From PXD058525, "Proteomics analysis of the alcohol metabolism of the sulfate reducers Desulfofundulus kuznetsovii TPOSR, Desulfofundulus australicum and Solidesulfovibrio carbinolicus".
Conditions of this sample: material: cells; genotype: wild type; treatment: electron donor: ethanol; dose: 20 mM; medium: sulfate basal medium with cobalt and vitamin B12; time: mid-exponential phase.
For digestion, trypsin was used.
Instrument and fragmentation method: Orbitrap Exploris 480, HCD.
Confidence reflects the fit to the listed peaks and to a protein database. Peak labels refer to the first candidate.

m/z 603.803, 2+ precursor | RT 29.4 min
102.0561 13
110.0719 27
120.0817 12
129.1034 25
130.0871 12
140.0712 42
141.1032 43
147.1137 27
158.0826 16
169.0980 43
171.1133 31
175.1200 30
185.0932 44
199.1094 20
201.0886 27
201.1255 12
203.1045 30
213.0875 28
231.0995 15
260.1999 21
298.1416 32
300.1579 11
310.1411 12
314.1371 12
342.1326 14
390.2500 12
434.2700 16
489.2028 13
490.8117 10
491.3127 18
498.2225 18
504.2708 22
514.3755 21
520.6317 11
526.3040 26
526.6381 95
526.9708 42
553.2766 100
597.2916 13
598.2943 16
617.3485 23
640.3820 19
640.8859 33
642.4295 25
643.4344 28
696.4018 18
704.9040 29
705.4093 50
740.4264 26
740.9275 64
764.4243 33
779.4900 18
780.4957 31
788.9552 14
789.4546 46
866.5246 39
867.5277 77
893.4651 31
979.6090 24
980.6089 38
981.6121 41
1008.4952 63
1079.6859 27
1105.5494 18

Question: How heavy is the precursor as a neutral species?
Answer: Take the m/z, subtract 1.00728, multiply what remains by 2, and you get 1205.591 Da.

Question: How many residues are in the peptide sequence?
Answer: Its length is 10 residues.

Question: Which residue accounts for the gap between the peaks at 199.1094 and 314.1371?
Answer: The gap amounts to 115.0277; the matching residue is aspartate (D) at residue mass 115.0269.

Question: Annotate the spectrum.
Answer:
  147.1137 y1
  260.1999 y2
  504.2708 y4
  617.3485 y5
  764.4243 y6
  893.4651 y7
  1008.4952 y8
  1105.5494 y9
  553.2766 y9(2+)
  199.1094 b2
  314.1371 b3
  129.1034 y1-H2O
  130.0871 y1-NH3
  171.1133 a2
  342.1326 internal PDE
  489.2028 internal PDEF
  102.0561 Imm-E
  120.0817 Imm-F

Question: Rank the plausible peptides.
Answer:
  TPDEFIDELK - 99%
Likely also present: ETPAEAEVISHQLLLR/3 at m/z 602.67, with y1 175.1200, b2 231.0995, y4 514.3755, y5 642.4295, y6 779.4900, y7 866.5246, y8 979.6090